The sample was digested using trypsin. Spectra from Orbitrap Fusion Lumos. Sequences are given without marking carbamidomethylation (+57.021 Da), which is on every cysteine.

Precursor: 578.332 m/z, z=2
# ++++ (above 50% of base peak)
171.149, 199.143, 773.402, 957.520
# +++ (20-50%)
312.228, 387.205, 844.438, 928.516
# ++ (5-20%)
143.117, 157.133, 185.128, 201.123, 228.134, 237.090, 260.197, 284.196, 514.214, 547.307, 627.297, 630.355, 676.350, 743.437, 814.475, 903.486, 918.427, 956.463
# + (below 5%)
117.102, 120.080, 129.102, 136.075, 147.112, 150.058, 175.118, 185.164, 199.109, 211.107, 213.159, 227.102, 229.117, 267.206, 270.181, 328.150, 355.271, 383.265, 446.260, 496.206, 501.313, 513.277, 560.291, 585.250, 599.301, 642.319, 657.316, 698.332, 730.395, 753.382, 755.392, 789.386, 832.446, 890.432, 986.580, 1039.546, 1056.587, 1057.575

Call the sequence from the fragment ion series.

Precursor m/z 578.332, charge 2+, neutral mass 1154.649 Da.

The y series is read from the C-terminus and starts from water plus a proton (19.018):
y1 147.112: +128.094 = K
y2 260.197: +113.085 = L/I
y 446.260: +186.063 = tentatively W, or A + D, or E + G, order unknown
y 547.307: +101.047 = T
y 676.350: +129.043 = E
y 773.402: +97.052 = P
y 844.438: +71.036 = A
y 957.520: +113.082 = L/I
y 1056.587: +99.067 = V
Gap from the last y ion to MH+: 99.07 = V

Reading from the N-terminal end, the b series starts at a proton (1.007):
b2 199.143: +198.136 = possibly V + V
b3 312.228: +113.085 = L/I
b4 383.265: +71.037 = A

That gives VVLAPET[gap 186.063]LK; these steps do not settle the rest. L stands for leucine or isoleucine, which have the same mass.

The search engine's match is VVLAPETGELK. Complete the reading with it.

Gap 186.063 -> GE (186.064)
The peptide's calculated mass is 1154.655 Da.

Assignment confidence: 0.99
Fragment annotation:
- y1-H2O+, 129.102
- y1+, 147.112
- internal LA-CO, 157.133
- a2+, 171.149
- internal LA, 185.128
- internal VL-CO, 185.164
- internal PE-CO, 199.109
- b2+, 199.143
- internal VL, 213.159
- internal PE, 227.102
- y2+, 260.197
- internal VLA, 284.196
- b3+, 312.228
- internal PET, 328.150
- a4+, 355.271
- b4+, 383.265
- y7++, 387.205
- y4+, 446.260
- internal PETGE, 514.214
- y5+, 547.307
- internal PETGEL, 627.297
- y6+, 676.350
- y7-H2O+, 755.392
- y7+, 773.402
- y8+, 844.438
- y9+, 957.520
- y10+, 1056.587
Probable co-eluting peptide: VQNALEVNLR, charge 2, m/z 578.33; its peaks: y1+ 175.118, b2+ 228.134, y4+ 501.313, y5+ 630.355, y6+ 743.437, y7+ 814.475, y8+ 928.516